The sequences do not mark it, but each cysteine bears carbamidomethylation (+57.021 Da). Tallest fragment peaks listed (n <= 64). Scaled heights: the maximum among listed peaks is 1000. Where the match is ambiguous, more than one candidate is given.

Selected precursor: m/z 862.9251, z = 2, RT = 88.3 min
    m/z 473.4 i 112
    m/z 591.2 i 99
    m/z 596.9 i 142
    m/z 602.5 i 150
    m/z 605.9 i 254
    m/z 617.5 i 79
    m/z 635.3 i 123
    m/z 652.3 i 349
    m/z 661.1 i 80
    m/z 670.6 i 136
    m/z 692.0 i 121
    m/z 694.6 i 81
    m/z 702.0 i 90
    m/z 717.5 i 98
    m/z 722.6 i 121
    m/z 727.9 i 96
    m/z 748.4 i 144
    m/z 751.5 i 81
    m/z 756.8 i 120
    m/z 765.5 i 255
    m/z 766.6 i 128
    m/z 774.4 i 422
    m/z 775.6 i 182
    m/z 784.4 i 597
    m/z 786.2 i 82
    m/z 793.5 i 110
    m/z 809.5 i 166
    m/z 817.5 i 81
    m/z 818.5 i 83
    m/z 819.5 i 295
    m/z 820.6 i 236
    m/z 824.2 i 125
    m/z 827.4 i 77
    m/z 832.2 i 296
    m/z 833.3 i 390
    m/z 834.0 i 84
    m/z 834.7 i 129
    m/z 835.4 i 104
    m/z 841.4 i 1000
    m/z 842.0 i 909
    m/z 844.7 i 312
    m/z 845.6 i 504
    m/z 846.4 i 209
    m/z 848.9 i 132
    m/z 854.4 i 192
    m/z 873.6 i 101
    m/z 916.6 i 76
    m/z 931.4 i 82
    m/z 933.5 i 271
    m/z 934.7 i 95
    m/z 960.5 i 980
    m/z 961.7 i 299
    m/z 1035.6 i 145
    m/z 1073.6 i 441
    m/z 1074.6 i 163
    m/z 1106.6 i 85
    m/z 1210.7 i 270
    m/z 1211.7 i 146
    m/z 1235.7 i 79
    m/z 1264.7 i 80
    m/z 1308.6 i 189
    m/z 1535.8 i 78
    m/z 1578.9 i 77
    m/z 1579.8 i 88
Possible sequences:
* (carb)-DINEHLSVGDEVQVK (65%)
Neutral mass: 1723.836 Da
Explained peaks:
ion	m/z
y4	473.4
y5	602.5
y11^2	605.9
b5-NH3	635.3
b5	652.3
y12^2	670.6
y6	717.5
b6-NH3	748.4
b6	765.5
b6 M+1	766.6
y7	774.4
y7 M+1	775.6
y14^2	784.4
b7-NH3	835.4
y8	873.6
b8-H2O	933.5
y9	960.5
y9 M+1	961.7
y10	1073.6
y10 M+1	1074.6
b10-NH3	1106.6
y11	1210.7
y11 M+1	1211.7
b11-NH3	1235.7
b14	1578.9
b14 M+1	1579.8

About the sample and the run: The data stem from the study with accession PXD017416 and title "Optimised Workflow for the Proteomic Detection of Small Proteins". Material from Bacillus subtilis subsp. subtilis str. 168 was analysed. Sample details: strain: 168 trp+; material: cells; extract: Lys-C digest; method: LTQ Orbitrap Elite, CID. Fragmentation | CID. Fragment m/z values are accurate only to about 0.5.